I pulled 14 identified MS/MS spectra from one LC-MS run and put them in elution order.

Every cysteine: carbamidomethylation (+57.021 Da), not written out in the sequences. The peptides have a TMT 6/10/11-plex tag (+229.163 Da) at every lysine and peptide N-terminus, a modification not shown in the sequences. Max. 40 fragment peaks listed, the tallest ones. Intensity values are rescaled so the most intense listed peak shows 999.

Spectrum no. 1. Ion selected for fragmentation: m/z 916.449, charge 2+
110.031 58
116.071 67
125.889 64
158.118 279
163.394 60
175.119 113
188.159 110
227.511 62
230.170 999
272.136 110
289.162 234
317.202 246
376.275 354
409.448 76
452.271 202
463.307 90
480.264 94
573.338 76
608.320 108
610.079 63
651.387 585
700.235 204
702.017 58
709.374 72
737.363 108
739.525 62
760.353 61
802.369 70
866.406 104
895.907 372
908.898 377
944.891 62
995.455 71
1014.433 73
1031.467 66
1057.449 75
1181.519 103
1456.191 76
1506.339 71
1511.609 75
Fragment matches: 376.275 is y1 +K, 463.307 is y2 +S, 651.387 is y4 +ST, 317.202 is b1 +S, 480.264 is b2 +Y, 608.320 is b3 +Q, 737.363 is b4 +E, 866.406 is b5 +E, 995.455 is b6 +E, 1181.519 is b8 +AD, 452.271 is a2, 709.374 is a4, 230.170 is tag ion
Assignment: SYQEEEADSTSK
Reliability: confident
Mods: only the fixed ones
Share of listed intensity explained: 50%
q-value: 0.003
Order taken from the database: A7-D8, S9-T10

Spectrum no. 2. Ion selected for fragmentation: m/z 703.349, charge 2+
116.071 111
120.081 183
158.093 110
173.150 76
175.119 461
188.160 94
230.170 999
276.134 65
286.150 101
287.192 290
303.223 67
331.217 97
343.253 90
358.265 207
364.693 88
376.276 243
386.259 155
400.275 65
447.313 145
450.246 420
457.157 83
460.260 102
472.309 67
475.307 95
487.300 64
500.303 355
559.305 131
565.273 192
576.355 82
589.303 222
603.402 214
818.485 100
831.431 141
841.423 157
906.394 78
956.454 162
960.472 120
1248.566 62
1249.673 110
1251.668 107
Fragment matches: 175.119 is y1 +R, 450.246 is y3 +FQ, 565.273 is y4 +D, 906.394 is y7 +PED, 287.192 is b1 +G, 386.259 is b2 +V, 500.303 is b3 +N, 841.423 is b6 +PED, 956.454 is b7 +D, 158.093 is y1-NH3, 286.150 is y2-NH3, 358.265 is a2, 472.309 is a3, 276.134 is FQ internal, 457.157 is PEDD internal, 120.081 is immonium F, 230.170 is tag ion
Assignment: GVNPEDDFQR
Reliability: confident
Mods: only the fixed ones
Share of listed intensity explained: 61%
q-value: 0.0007
From protein: Probable rRNA-processing protein EBP2 (Ebna1bp2, Q9D903)
Protein positions: 95-104
Organism: Mus musculus
Order taken from the database: P4-D6, F8-Q9
Probable co-eluting peptide: TEELEEAK (2+), giving 376.276 is y1, 447.313 is y2, 460.260 is b2, 576.355 is y3, 589.303 is b3, 818.485 is y5, 831.431 is b5, 960.472 is b6

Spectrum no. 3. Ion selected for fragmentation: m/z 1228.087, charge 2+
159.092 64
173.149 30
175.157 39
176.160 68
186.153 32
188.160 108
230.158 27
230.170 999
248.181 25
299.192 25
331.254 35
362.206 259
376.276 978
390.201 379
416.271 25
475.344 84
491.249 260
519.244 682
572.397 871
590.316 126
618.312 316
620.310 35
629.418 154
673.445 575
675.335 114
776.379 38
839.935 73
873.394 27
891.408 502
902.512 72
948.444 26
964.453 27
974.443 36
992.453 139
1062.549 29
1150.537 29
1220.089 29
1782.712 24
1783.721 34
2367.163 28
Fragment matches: 376.276 is y1 +K, 475.344 is y2 +V, 572.397 is y3 +P, 673.445 is y4 +T, 902.512 is y6 +ND, 1062.549 is y7 +C, 390.201 is b1 +C, 519.244 is b2 +E, 618.312 is b3 +V, 675.335 is b4 +G, 776.379 is b5 +T, 891.408 is b6 +D, 992.453 is b7 +T, 1782.712 is b13, 873.394 is b6-H2O, 974.443 is b7-H2O, 362.206 is a1, 491.249 is a2, 590.316 is a3, 159.092 is immonium W, 230.170 is tag ion, 1783.721 is b13 13C
Assignment: CEVGTDTWSQCNDTPVK
Reliability: confident
Mods: only the fixed ones
Share of listed intensity explained: 89%
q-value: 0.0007
From protein: Myomesin-1 (Myom1, Q62234)
Protein positions: 529-545
Organism: Mus musculus
Order taken from the database: W8-Q10, N12-D13

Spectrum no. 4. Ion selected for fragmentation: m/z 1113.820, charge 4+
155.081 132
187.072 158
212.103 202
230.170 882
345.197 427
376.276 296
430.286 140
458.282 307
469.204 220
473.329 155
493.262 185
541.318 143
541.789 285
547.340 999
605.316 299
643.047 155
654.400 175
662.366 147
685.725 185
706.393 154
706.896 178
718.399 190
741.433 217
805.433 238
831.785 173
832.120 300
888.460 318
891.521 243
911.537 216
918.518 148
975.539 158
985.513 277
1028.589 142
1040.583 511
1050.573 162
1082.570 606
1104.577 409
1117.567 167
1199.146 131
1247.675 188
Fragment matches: 376.276 is y1 +K, 547.340 is y3 +GN, 662.366 is y4 +D, 888.460 is y6 +PE, 985.513 is y7 +P, 493.262 is y7++, 1082.570 is y8 +P, 541.789 is y8++, 685.725 is y12+++, 831.785 is y16+++, 345.197 is b1 +D, 458.282 is b2 +I, 605.316 is b3 +M(+15.99), 718.399 is b4 +L, 805.433 is b5 +S, 918.518 is b6 +L, 975.539 is b7 +G, 1104.577 is b8 +E, 541.318 is b3-CH4SO, 654.400 is b4-CH4SO, 741.433 is b5-CH4SO, 911.537 is b7-CH4SO, 1040.583 is b8-CH4SO, 430.286 is a2, 155.081 is PG internal, 187.072 is GE internal, 212.103 is PGG internal, 469.204 is PGGAGE internal, 230.170 is tag ion, 832.120 is y16+++ 13C
Assignment: DIM(+15.99)LSLGEPGGAGENGESPPEDEKKEPPPEDGNK
Reliability: fairly confident
Mods: oxidation on M3
Share of listed intensity explained: 84%
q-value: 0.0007
From protein: Sodium channel protein type 4 subunit alpha (Scn4a, Q9ER60)
Protein positions: 847-880
Organism: Mus musculus
Order taken from the database: P9-S18, P19-D22, E23-E26, P29-E30, G32-N33

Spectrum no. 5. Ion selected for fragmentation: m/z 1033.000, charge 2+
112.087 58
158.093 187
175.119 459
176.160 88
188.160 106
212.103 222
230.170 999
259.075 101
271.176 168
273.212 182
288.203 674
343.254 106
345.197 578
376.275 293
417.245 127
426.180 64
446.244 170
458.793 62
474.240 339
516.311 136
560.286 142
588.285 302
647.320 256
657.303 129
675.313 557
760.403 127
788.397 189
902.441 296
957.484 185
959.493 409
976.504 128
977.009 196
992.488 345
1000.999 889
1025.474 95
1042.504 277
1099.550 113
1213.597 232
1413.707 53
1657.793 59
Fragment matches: 175.119 is y1 +R, 288.203 is y2 +L, 417.245 is y3 +E, 516.311 is y4 +V, 959.493 is y8, 345.197 is b1 +D, 474.240 is b2 +E, 588.285 is b3 +N, 675.313 is b4 +S, 788.397 is b5 +I, 902.441 is b6 +N, 158.093 is y1-NH3, 271.176 is y2-NH3, 1099.550 is y10-CH4SO, 1213.597 is y11-CH4SO, 1413.707 is y13-CH4SO, 657.303 is b4-H2O, 1042.504 is b8-CH4SO, 446.244 is a2, 560.286 is a3, 647.320 is a4, 760.403 is a5, 1000.999 is prec-CH4SO++, 212.103 is PN internal, 112.087 is immonium R-NH3, 230.170 is tag ion
Assignment: DENSINGM(+15.99)PNMTVELR
Reliability: confident
Mods: oxidation on M8
Share of listed intensity explained: 80%
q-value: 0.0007
From protein: Glycogen debranching enzyme (Agl, F8VPN4)
Protein positions: 792-807
Organism: Mus musculus
Order taken from the database: G7-M8, P9-T12

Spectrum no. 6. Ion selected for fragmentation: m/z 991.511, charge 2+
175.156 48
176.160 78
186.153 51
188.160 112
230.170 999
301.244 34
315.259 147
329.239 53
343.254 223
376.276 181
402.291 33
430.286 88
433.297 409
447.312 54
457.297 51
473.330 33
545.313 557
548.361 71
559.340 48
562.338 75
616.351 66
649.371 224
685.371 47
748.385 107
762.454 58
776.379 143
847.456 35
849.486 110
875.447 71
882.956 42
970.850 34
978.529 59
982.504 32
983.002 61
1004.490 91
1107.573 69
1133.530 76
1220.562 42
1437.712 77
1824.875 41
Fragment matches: 376.276 is y1 +K, 433.297 is y2 +G, 562.338 is y3 +E, 649.371 is y4 +S, 762.454 is y5 +I, 849.486 is y6 +S, 978.529 is y7 +E, 1107.573 is y8 +E, 1437.712 is y11 +ACV, 343.254 is b1 +L, 430.286 is b2 +S, 545.313 is b3 +D, 616.351 is b4 +A, 776.379 is b5 +C, 875.447 is b6 +V, 1004.490 is b7 +E, 1133.530 is b8 +E, 1220.562 is b9 +S, 315.259 is a1, 402.291 is a2, 748.385 is a5, 847.456 is a6, 982.504 is prec-H2O++, 983.002 is prec-NH3++, 230.170 is tag ion
Assignment: LSDACVEESISEGK
Reliability: confident
Mods: only the fixed ones
Share of listed intensity explained: 83%
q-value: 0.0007
From protein: Dystonin (Dst, Q91ZU6)
Protein positions: 2975-2988
Organism: Mus musculus
Order taken from the database: none

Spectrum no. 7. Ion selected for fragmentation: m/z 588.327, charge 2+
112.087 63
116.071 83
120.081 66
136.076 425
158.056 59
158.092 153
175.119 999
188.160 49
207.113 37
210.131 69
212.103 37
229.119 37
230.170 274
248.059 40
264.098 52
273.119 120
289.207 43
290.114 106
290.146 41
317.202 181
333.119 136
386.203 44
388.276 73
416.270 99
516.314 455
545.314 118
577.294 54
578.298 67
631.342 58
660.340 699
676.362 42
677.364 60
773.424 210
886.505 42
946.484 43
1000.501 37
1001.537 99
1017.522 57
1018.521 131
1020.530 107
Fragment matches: 175.119 is y1 +R, 290.146 is y2 +D, 516.314 is y4 +LL, 631.342 is y5 +D, 317.202 is b1 +S, 416.270 is b2 +V, 545.314 is b3 +E, 660.340 is b4 +D, 773.424 is b5 +L, 886.505 is b6 +L, 1001.537 is b7 +D, 158.092 is y1-NH3, 273.119 is y2-NH3, 386.203 is y3-NH3, 289.207 is a1, 388.276 is a2, 229.119 is VE internal, 112.087 is immonium R-NH3, 230.170 is tag ion
Assignment: SVEDLLDR
Reliability: confident
Mods: only the fixed ones
Share of listed intensity explained: 68%
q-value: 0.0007
From protein: SAM and SH3 domain-containing protein 1 (Sash1, P59808)
Protein positions: 630-637
Organism: Mus musculus
Order taken from the database: none

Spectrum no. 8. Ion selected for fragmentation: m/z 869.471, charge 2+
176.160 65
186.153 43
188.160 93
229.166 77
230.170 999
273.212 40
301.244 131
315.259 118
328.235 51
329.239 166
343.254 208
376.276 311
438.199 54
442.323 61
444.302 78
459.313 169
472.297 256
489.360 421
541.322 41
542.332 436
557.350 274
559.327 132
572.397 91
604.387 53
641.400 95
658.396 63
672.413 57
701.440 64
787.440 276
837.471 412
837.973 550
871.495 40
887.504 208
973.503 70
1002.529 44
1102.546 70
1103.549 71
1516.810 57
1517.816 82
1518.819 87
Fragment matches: 376.276 is y1 +K, 343.254 is b1 +L, 472.297 is b2 +E, 559.327 is b3 +S, 672.413 is b4 +L, 787.440 is b5 +D, 973.503 is b7 +GE, 1102.546 is b8 +E, 459.313 is y2-CH4SO, 572.397 is y3-CH4SO, 701.440 is y4-CH4SO, 887.504 is y6-CH4SO, 1002.529 is y7-CH4SO, 541.322 is b3-H2O, 315.259 is a1, 444.302 is a2, 837.471 is prec-CH4SO++, 230.170 is tag ion, 837.973 is prec-CH4SO++ 13C, 1103.549 is b8 13C
Assignment: LESLDGEELM(+15.99)K
Reliability: confident
Mods: oxidation on M10
Share of listed intensity explained: 64%
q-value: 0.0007
From protein: Armadillo-like helical domain-containing protein 3 (Armh3, Q6PD19)
Protein positions: 63-73
Organism: Mus musculus
Order taken from the database: G6-E7, L9-M10

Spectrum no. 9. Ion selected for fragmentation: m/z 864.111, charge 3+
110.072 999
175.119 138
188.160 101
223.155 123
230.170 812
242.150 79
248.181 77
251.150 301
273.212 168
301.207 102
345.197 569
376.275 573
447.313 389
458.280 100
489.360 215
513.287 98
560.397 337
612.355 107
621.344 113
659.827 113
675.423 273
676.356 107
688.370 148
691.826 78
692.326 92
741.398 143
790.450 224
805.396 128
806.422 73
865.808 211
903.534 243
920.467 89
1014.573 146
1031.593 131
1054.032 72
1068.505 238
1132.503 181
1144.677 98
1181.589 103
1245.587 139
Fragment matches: 376.275 is y1 +K, 447.313 is y2 +A, 560.397 is y3 +I, 675.423 is y4 +D, 790.450 is y5 +D, 903.534 is y6 +I, 1031.593 is y7 +Q, 1144.677 is y8 +L, 301.207 is b1 +A, 676.356 is b4 +M(+15.99)EV, 805.396 is b5 +E, 1014.573 is y7-NH3, 513.287 is b3-CH4SO, 612.355 is b4-CH4SO, 741.398 is b5-CH4SO, 1132.503 is b8-CH4SO, 1245.587 is b9-CH4SO, 273.212 is a1, 223.155 is LH-CO internal, 242.150 is LQ internal, 251.150 is LH internal, 110.072 is immonium H, 230.170 is tag ion
Assignment: AM(+15.99)EVEM(+15.99)EDLHLQIDDIAK
Reliability: confident
Mods: oxidation on M2 and oxidation on M6
Share of listed intensity explained: 70%
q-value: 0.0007
From protein: Unconventional myosin-XVIIIa (Myo18a, Q9JMH9)
Protein positions: 1704-1721
Organism: Mus musculus
Order taken from the database: M2-V4, M6-H10

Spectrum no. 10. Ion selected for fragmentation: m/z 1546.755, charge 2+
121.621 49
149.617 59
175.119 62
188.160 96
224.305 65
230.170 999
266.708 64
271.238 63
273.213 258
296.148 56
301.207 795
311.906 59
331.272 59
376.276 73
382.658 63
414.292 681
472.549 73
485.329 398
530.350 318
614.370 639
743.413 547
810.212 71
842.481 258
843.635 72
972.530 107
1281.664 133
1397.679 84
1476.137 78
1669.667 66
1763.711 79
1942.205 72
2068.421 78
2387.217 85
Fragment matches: 376.276 is y1 +K, 530.350 is y3 +PG, 1281.664 is y9, 301.207 is b1 +A, 414.292 is b2 +L, 485.329 is b3 +A, 614.370 is b4 +E, 743.413 is b5 +E, 842.481 is b6 +V, 273.213 is a1, 230.170 is tag ion
Assignment: ALAEEVEVQDGPNDDGEMFMRPGK
Reliability: fairly confident
Mods: only the fixed ones
Share of listed intensity explained: 77%
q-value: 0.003
From protein: Cytochrome c1, heme protein, mitochondrial (Cyc1, Q9D0M3)
Protein positions: 147-170
Organism: Mus musculus
Order taken from the database: E7-D15, G16-R21, P22-G23

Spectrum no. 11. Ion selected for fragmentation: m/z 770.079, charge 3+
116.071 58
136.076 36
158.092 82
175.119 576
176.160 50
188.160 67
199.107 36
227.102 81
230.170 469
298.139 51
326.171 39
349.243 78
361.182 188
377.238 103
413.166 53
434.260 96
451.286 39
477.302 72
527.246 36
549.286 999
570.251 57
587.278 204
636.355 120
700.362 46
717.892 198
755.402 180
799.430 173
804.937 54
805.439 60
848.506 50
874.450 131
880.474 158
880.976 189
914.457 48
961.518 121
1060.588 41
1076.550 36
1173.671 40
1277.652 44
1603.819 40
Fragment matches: 175.119 is y1 +R, 361.182 is y3 +AD, 587.278 is y5 +PE, 700.362 is y6 +I, 799.430 is y7 +V, 914.457 is y8 +D, 636.355 is y9++ +K, 717.892 is y10++ +Y, 880.474 is y13++ +PLD, 377.238 is b1 +F, 434.260 is b2 +G, 549.286 is b3 +D, 874.450 is b6 +PLD, 755.402 is b9++ +YKD, 804.937 is b10++ +V, 158.092 is y1-NH3, 570.251 is y5-NH3, 349.243 is a1, 199.107 is PE-CO internal, 227.102 is PE internal, 298.139 is PEA internal, 326.171 is DPL internal, 413.166 is PEAD internal, 961.518 is PLDYKD internal, 136.076 is immonium Y, 230.170 is tag ion, 805.439 is b10++ 13C, 880.976 is y13++ 13C
Assignment: FGDPLDYKDVIPEADR
Reliability: confident
Mods: only the fixed ones
Share of listed intensity explained: 89%
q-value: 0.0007
Order taken from the database: P4-D6, P12-E13, A14-D15

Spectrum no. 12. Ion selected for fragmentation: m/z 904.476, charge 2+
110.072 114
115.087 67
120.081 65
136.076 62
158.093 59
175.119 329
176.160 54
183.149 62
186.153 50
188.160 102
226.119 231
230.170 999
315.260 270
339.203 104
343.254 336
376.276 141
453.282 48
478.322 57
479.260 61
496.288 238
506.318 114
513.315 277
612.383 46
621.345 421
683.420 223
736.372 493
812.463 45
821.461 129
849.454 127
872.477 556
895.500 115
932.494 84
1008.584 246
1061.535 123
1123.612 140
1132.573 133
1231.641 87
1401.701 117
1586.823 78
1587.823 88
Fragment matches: 175.119 is y1 +R, 513.315 is y4 +PQL, 612.383 is y5 +V, 683.420 is y6 +A, 812.463 is y7 +E, 343.254 is b1 +L, 506.318 is b2 +Y, 621.345 is b3 +D, 736.372 is b4 +D, 849.454 is b5 +I, 158.093 is y1-NH3, 496.288 is y4-NH3, 895.500 is y8-CH4SO, 1008.584 is y9-CH4SO, 1123.612 is y10-CH4SO, 1401.701 is y12-CH4SO, 932.494 is b6-CH4SO, 1061.535 is b7-CH4SO, 1132.573 is b8-CH4SO, 1231.641 is b9-CH4SO, 315.260 is a1, 478.322 is a2, 821.461 is a5, 872.477 is prec-CH4SO++, 226.119 is PQ internal, 339.203 is PQL internal, 136.076 is immonium Y, 230.170 is tag ion
Assignment: LYDDIM(+15.99)EAVPQLR
Reliability: confident
Mods: oxidation on M6
Share of listed intensity explained: 87%
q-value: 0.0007
From protein: Probable proline--tRNA ligase, mitochondrial (Pars2, Q8CFI5)
Protein positions: 393-405
Organism: Mus musculus
Order taken from the database: P10-L12

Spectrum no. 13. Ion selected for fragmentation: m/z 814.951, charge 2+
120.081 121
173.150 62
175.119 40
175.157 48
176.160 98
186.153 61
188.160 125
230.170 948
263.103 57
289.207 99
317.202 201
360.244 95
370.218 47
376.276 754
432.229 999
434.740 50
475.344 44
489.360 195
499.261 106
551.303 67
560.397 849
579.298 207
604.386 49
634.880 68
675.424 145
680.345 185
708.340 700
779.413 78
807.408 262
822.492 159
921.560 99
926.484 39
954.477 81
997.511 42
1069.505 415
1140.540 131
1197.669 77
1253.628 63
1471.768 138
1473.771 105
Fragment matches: 376.276 is y1 +K, 489.360 is y2 +L, 560.397 is y3 +A, 675.424 is y4 +D, 822.492 is y5 +F, 921.560 is y6 +V, 1197.669 is y8 +FE, 317.202 is b1 +S, 432.229 is b2 +D, 579.298 is b3 +F, 708.340 is b4 +E, 807.408 is b5 +V, 954.477 is b6 +F, 1069.505 is b7 +D, 1140.540 is b8 +A, 1253.628 is b9 +L, 289.207 is a1, 551.303 is a3, 680.345 is a4, 779.413 is a5, 926.484 is a6, 263.103 is DF internal, 120.081 is immonium F, 230.170 is tag ion
Assignment: SDFEVFDALK
Reliability: confident
Mods: only the fixed ones
Share of listed intensity explained: 85%
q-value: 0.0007
From protein: 5'-AMP-activated protein kinase subunit beta-2 (Prkab2, Q6PAM0)
Protein positions: 157-166
Organism: Mus musculus
Order taken from the database: none

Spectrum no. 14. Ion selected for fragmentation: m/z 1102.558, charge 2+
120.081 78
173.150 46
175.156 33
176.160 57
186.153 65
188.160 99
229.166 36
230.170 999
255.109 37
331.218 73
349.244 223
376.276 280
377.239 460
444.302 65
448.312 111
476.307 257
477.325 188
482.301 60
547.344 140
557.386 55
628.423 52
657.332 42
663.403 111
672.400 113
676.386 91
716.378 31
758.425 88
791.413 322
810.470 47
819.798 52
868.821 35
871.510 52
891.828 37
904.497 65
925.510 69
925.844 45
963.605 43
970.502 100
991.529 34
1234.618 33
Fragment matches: 376.276 is y1 +K, 477.325 is y2 +T, 663.403 is y3 +W, 810.470 is y4 +F, 970.502 is y5 +C, 377.239 is b1 +F, 476.307 is b2 +V, 547.344 is b3 +A, 676.386 is b4 +E, 791.413 is b5 +D, 904.497 is b6 +L, 991.529 is b7 +S, 1234.618 is b9 +QD, 349.244 is a1, 448.312 is a2, 120.081 is immonium F, 230.170 is tag ion
Assignment: FVAEDLSQDCFWTK
Reliability: confident
Mods: only the fixed ones
Share of listed intensity explained: 73%
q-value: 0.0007
From protein: Protein diaphanous homolog 1 (Diaph1, O08808)
Protein positions: 770-783
Organism: Mus musculus
Order taken from the database: Q8-D9

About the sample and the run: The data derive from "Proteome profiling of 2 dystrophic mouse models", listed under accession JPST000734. The sample was obtained from Mus musculus. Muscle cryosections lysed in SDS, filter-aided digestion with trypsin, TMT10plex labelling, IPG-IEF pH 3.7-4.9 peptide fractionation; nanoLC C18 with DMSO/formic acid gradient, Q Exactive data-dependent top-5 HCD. The sample: strain: C57BL/6 background; material: tibialis anterior muscle; health: mixed: healthy and Duchenne muscular dystrophy models; time: 16 weeks of age; multiplexed genotypes: wild type, mdx, mdx52 (3 mice each); fraction: IEF fraction 17. The protein sample was treated with trypsin for digestion. Fragmentation by HCD; spectra measured on Q Exactive.